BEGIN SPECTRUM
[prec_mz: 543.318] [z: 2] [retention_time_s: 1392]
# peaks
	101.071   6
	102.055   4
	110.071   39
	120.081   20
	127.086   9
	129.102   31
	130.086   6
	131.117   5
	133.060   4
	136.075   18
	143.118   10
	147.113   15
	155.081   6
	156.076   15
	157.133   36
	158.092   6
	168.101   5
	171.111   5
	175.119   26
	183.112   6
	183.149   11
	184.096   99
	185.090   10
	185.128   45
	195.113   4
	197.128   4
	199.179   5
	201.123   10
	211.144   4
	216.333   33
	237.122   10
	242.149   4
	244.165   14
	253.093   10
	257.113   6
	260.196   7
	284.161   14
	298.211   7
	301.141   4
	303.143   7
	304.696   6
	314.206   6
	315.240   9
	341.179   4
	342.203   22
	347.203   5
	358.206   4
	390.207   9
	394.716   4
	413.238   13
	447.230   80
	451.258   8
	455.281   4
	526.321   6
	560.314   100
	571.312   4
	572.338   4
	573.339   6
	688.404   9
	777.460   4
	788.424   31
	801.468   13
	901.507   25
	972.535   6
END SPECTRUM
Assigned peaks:
y1	175.119
y4	390.207
y5	447.230
y6	560.314
y7	788.424
y7²⁺	394.716
y8	901.507
y8²⁺	451.258
b2	185.128
b3	298.211
b4	526.321
y1-NH3	158.092
a2	157.133
int. LG-CO	143.118
int. LG	171.111
int. LK(succ)-CO	314.206
int. LK(succ)	342.203
int. ALK(succ)	413.238
Leading candidate: LALK(succ)LGGSAR (99%)
Modifications: succinylation on K4
Backbone bonds with an ion: 6 of 9
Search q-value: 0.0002
Precursor neutral mass: 1084.621 Da
Order taken from the database: L1-A2, G7-A9

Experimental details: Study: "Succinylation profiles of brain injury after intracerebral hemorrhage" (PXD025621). Organism of origin: Mus musculus. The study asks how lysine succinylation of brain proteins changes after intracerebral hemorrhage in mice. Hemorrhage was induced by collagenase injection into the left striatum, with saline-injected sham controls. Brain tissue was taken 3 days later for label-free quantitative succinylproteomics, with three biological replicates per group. Brain tissue lysed in urea buffer with nicotinamide and trichostatin A, trypsin-digested, succinyllysine peptides enriched with antibody beads, C18 ZipTip desalting; EASY-nLC 1200 reverse-phase gradient, Q Exactive HF(-X) data-dependent HCD, label-free quantification. Sample details: strain: C57BL/6; material: brain tissue; treatment: sham (saline injection); time: 3 days after surgery; extract: succinyllysine-enriched peptides. For digestion, trypsin was used. Note that the data were acquired on Q Exactive HF with HCD fragmentation.